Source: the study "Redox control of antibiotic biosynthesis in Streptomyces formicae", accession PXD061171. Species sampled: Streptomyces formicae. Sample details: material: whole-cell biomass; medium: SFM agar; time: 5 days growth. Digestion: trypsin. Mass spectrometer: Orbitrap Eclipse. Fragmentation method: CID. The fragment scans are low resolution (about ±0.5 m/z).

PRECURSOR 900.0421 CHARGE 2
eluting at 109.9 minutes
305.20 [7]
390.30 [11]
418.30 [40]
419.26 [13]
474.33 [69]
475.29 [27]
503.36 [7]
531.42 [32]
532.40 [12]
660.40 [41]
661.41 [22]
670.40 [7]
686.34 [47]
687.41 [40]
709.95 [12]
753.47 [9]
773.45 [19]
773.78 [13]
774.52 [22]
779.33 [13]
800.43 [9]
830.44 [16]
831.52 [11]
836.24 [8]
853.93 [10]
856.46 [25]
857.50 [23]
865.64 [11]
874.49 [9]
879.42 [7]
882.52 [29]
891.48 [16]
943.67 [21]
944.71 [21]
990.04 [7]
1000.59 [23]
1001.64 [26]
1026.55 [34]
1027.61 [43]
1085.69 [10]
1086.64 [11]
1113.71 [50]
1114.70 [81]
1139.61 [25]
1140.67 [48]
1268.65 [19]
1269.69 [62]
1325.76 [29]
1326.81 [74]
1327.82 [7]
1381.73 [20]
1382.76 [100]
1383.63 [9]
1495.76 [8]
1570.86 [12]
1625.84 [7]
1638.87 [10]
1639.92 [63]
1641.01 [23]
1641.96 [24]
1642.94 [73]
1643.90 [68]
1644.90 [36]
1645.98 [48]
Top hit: [TMTpro]-LIELGLGIPDWLR
Probability: 0.99
Formula: C79[13C]7H140N18[15N]2O21 | Monoisotopic mass: 1798.0677 Da | Error: +1.1 ppm | Explained intensity: 35% | Bond coverage: 9 of 12 | Species: Streptomyces formicae | Order not fixed by the main ion series: P9-D10, W11-R13
Peaks accounted for:
  390.30 a1
  418.30 b1
  419.26 b1 isotope
  474.33 y3
  475.29 y3 isotope
  503.36 a2
  531.42 b2
  532.40 b2 isotope
  660.40 b3
  661.41 b3 isotope
  686.34 y5
  773.45 b4
  830.44 b5
  856.46 y7
  943.67 b6
  1000.59 b7
  1026.55 y9
  1085.69 a8
  1113.71 b8
  1139.61 y10
  1268.65 y11
  1325.76 b10
  1381.73 y12